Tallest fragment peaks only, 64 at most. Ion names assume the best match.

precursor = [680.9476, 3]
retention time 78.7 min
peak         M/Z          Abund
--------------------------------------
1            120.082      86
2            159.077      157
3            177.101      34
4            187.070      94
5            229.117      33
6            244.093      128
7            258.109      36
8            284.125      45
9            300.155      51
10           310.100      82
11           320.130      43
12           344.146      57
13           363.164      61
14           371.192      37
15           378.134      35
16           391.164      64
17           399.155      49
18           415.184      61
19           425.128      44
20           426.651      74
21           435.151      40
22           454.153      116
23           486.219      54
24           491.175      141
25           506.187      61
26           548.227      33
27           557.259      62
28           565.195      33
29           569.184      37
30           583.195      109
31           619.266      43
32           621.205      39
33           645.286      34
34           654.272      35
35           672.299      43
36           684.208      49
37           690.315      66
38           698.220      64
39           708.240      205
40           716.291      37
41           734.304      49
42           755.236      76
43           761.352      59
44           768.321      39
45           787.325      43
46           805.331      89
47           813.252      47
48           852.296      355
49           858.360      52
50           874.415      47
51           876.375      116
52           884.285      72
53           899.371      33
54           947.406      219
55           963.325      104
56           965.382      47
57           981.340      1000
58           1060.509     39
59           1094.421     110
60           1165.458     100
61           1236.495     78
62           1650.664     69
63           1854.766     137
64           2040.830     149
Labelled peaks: 120.082 is immonium F, 159.077 is a2, 187.070 is b2, 229.117 is internal DL, 244.093 is b3, 284.125 is internal PAD, 300.155 is internal DLA, 344.146 is internal DDL, 363.164 is a4, 371.192 is internal DLAA, 391.164 is b4, 415.184 is internal DDLA, 435.151 is internal GFDD, 491.175 is y6++, 506.187 is b5, 583.195 is y2, 621.205 is b6, 654.272 is y10++, 698.220 is y3, 716.291 is b7-H2O, 734.304 is b7, 768.321 is y12++, 787.325 is b8-H2O, 805.331 is b8, 813.252 is y4, 858.360 is b9-H2O, 876.375 is b9, 884.285 is y5, 899.371 is y14++, 947.406 is b10, 963.325 is y6-H2O, 981.340 is y6, 1060.509 is b11, 1094.421 is y7, 1165.458 is y8, 1236.495 is y9, 1650.664 is y13, 1854.766 is y15, 2040.830 is precursor
Potential peptides: {"DAGFDDLAAALPADDC(+305.07)R": "90%"}
Elemental formula: C82H125N23O34S2 | Share of listed intensity explained: 69% | Bond coverage: 14 of 16 | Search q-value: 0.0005 | Observed mass: 2039.821 Da

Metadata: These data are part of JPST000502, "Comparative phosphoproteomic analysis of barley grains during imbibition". Experimental condition: organism: Hordeum vulgare; strain: Golden Promise; material: embryo; extract: phosphopeptide enrichment (HAMMOC, titania). Protease used: trypsin. Mass spectrometer: TripleTOF 5600.